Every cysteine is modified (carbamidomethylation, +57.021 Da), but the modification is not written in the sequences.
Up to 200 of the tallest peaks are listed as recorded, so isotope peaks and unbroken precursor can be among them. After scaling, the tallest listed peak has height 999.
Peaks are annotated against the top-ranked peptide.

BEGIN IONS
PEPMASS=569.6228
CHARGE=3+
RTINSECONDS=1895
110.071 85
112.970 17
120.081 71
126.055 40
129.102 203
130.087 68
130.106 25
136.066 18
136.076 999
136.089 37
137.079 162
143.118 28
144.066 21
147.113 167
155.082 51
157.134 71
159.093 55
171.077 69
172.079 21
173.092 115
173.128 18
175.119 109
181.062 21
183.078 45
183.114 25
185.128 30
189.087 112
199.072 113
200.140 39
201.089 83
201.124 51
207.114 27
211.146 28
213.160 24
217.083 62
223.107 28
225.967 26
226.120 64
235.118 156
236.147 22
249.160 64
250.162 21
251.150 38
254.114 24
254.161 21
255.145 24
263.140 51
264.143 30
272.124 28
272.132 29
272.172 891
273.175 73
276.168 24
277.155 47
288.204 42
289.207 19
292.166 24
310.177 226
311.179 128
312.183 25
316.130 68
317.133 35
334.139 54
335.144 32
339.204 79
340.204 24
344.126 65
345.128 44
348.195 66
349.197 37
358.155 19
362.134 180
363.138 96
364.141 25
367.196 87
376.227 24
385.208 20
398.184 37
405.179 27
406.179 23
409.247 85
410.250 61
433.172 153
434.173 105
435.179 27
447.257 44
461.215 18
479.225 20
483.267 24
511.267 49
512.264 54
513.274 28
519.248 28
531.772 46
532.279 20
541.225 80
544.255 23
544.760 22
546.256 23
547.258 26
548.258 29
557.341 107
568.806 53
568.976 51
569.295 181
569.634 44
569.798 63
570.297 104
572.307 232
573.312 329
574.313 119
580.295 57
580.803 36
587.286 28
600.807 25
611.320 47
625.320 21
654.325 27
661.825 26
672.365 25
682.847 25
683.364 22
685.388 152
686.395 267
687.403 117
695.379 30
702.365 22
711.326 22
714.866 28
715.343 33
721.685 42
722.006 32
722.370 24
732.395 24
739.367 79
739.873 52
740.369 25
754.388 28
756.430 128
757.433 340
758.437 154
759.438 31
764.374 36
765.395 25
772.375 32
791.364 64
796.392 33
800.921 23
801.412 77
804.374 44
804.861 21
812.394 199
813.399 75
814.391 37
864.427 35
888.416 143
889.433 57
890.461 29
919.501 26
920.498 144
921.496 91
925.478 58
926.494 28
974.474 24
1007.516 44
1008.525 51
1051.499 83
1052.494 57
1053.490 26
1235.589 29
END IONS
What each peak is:
m/z 110.071: immonium H
m/z 136.076: immonium Y
m/z 137.079: immonium Y M+1
m/z 173.092: a2
m/z 175.119: y1
m/z 183.078: b2-H2O
m/z 201.089: b2
m/z 254.114: b3-H2O
m/z 254.161: y2-H2O
m/z 255.145: y2-NH3
m/z 272.124: b3
m/z 272.172: y2
m/z 273.175: y2 M+1
m/z 339.204: int. LPQ
m/z 348.195: int. ALY
m/z 367.196: b4-H2O
m/z 385.208: b4
m/z 398.184: y7-NH3 2+
m/z 511.267: int. LYPH
m/z 531.772: y9 2+
m/z 541.225: int. PQEAD
m/z 580.295: y10 2+
m/z 587.286: y5
m/z 625.320: b11 2+
m/z 661.825: y11 2+
m/z 715.343: y6
m/z 764.374: b7-H2O
m/z 812.394: y7
m/z 813.399: y7 M+1
m/z 925.478: y8
Peptide candidates: {"EAALYPHLPQEADPR": "very strong, 99%"}
Elemental formula: C76H115N21O24 | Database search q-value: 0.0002 | Measured neutral mass: 1705.847 Da
Probable co-eluting peptide: ESYAIYVYK [z=2] - y1 147.113, b2 217.083, y2 310.177, y3 409.247, y4 572.307, y6 756.430, y7 919.501

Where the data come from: The biological material was derived from Scophthalmus maximus. Conditions of this sample: material: liver lipid droplets; time: 48 hours post-injection; treatment: PBS injection (control). Peptides were generated by digestion with trypsin. For these measurements the instrument was Q Exactive HF and fragmentation was done by HCD.